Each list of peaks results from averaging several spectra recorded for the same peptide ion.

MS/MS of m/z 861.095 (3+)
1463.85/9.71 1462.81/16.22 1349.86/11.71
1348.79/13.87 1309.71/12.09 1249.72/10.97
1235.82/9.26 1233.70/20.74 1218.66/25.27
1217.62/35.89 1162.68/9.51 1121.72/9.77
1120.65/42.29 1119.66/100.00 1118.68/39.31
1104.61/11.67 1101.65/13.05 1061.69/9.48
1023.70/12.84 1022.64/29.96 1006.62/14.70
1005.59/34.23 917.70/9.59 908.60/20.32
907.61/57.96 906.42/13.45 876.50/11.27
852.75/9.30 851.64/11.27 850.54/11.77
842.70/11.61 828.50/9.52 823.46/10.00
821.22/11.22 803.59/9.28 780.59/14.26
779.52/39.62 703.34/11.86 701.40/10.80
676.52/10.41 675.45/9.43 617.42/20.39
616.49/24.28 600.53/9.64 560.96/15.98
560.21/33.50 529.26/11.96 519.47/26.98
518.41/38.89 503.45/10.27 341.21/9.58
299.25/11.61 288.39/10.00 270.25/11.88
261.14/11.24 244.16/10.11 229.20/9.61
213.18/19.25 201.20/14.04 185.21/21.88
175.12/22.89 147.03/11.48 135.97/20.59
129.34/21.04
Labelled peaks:
175.12  y1+
288.39  y2+
201.20  y3++
616.49  y5+
779.52  y6+
850.54  y7+
907.61  y8+
1022.64  y9+
1119.66  y10+
1233.70  y11+
213.18  b2+
876.50  b8+
1005.59  b9+
503.45  b9++
1118.68  b10+
1217.62  b11+
1348.79  b12+
1462.81  b13+
270.25  y2-H2O+
600.53  b11-H2O++
185.21  a2+
560.21  b10++ or y10++
1101.65  b10-NH3+ or y10-H2O+
908.60  y8+ M+1
1006.62  b9+ M+1
1023.70  y9+ M+1
1218.66  b11+ M+1
1349.86  b12+ M+1
Plausible peptides: {"IVEQGPHDELVMNPDGAYSQLIR": 0.99}
Modified residues: none
Molecular formula: C112H177N31O37S
Intensity explained: 58%
Bond coverage: 15 of 22
Order not fixed by the main ion series: I1-V2, E3-D8, S19-Q20

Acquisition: The biological source of the sample is Zea mays. Ion dissociation was performed by HCD. Fragment masses are of low resolution, good to about 0.5 m/z.